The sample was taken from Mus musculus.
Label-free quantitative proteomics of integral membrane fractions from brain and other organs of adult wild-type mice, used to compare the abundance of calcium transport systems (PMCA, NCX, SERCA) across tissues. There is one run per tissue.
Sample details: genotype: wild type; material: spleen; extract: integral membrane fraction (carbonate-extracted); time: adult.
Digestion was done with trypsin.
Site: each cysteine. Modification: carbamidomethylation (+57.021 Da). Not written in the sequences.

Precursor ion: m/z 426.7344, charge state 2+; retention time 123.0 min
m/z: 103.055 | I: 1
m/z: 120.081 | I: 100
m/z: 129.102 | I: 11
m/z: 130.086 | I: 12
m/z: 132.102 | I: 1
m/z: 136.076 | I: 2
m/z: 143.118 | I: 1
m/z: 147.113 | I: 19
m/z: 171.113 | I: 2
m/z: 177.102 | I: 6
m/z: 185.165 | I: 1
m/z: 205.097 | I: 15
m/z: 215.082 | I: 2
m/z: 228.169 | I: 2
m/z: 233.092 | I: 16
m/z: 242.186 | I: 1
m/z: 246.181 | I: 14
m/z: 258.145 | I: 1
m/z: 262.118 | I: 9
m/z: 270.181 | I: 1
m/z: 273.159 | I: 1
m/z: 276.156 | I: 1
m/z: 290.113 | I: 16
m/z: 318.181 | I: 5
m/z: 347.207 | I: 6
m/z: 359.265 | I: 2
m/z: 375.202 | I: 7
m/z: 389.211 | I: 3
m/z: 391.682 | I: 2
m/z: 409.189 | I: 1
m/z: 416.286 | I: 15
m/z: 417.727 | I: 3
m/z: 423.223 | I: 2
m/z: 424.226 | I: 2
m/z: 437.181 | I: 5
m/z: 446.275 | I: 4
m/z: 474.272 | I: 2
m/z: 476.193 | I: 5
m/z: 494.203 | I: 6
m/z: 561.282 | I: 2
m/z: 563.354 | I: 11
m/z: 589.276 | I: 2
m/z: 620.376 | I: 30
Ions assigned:
mz,ion
120.081,immonium F
129.102,y(1)-H2O
130.086,y(1)-NH3
143.118,int(GL-CO)
147.113,y(1)
171.113,int(GL)
205.097,a(2)
215.082,b(2)-H2O
228.169,y(2)-H2O
233.092,b(2)
246.181,y(2)
262.118,a(3)
270.181,int(GLV)
290.113,b(3)
318.181,int(FGL)
359.265,y(3)
375.202,int(GFGL)
409.189,a(4)
416.286,y(4)
417.727,p-H2O++
437.181,b(4)
476.193,b(5)-H2O
494.203,b(5)
563.354,y(5)
589.276,b(6)-H2O
620.376,y(6)
Call: (+27.99)-GFGFGLVK
Match confidence: 0.85
Molecular formula: C42H61N9O10 | Precursor error: +0.1 ppm | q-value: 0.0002 | Observed mass: 851.454 Da | Residues whose order the peaks leave open: G1-F2